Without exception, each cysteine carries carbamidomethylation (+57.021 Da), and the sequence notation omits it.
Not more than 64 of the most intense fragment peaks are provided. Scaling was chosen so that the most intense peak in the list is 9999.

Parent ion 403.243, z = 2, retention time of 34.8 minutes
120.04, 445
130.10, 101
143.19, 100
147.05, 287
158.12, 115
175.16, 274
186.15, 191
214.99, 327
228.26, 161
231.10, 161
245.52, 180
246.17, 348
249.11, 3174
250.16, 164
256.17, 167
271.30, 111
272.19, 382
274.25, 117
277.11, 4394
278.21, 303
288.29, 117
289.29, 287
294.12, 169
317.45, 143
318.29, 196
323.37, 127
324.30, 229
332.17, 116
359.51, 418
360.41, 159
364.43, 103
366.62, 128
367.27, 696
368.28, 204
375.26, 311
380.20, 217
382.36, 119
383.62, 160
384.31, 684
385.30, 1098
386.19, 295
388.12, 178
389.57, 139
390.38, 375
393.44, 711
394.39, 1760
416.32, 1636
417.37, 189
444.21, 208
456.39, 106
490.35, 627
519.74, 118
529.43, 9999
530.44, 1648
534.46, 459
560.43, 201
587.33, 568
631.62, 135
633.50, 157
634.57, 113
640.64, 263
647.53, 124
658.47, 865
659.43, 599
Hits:
- FEIGLVK (confidence 0.99)
Chemical formula: C39H64N8O10 | Calculated mass: 804.4745 Da | Explained intensity: 64% | Bond coverage: 5 of 6 | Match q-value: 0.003 | Measured neutral mass: 804.471 Da
Assigned peaks:
147.05,y1
246.17,y2
249.11,a2
277.11,b2
390.38,b3
394.39,precursor-H2O++
416.32,y4
417.37,y4 M+1
529.43,y5
530.44,y5 M+1
560.43,b5
658.47,y6

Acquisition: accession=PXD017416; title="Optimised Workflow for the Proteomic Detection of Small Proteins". Derived from Bacillus subtilis subsp. subtilis str. 168. Sample conditions: strain: 168 trp+; material: cells (intracellular proteins); extract: Lys-C digest; method: LTQ Orbitrap Elite, CID. Acquired with CID fragmentation. MS2 resolution: low (0.5 m/z tolerance).